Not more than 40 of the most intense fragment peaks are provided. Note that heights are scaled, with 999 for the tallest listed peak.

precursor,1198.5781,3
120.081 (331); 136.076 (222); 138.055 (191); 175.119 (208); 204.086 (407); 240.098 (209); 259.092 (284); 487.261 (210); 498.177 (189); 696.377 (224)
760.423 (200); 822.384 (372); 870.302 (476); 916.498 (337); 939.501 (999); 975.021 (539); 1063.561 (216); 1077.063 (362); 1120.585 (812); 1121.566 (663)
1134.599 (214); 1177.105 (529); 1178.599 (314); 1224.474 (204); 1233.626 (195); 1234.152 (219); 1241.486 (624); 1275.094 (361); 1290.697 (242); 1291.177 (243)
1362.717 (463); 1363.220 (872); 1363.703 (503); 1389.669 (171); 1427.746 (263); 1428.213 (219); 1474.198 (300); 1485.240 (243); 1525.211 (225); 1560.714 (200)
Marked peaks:
- 175.119: y1
- 760.423: y6
- 916.498: y8
- 1063.561: y9
- 1134.599: y10
- 696.377: y12(2+)
- 939.501: y16(2+)
- 975.021: y17(2+)
- 1077.063: y19(2+)
- 1120.585: y20(2+)
- 1177.105: y21(2+)
- 1290.697: y23(2+)
- 1362.717: y25(2+)
- 240.098: b2
- 498.177: b4
- 870.302: b7
- 1241.486: b11
- 1224.474: b11-NH3
- 259.092: internal-EE
- 120.081: Imm-F
- 1363.220: y25(2+) isotope
Sequence: [Gln->pyro-Glu]-QQEEENEGSNILSGFAPEFLKEAFGVNMQIVR, highly likely
Modifications: cyclisation to pyroglutamate on the N-terminus; Elemental formula: C158H241N41O53S; Matched intensity: 61%; Bonds covered: 15 of 31; Precursor neutral mass: 3592.712 Da; Order not fixed by the main ion series: Q1-Q2, E5-E7, G8-S9, N10-I11, G14-F15, P17-L20, K21-E22, G25-V26, N27-V31

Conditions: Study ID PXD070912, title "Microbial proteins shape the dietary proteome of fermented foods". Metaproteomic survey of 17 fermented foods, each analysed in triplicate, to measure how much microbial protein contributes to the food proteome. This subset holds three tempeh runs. Proteins were subjected to digestion with trypsin. Instrument = Orbitrap Exploris 480; fragmentation = HCD.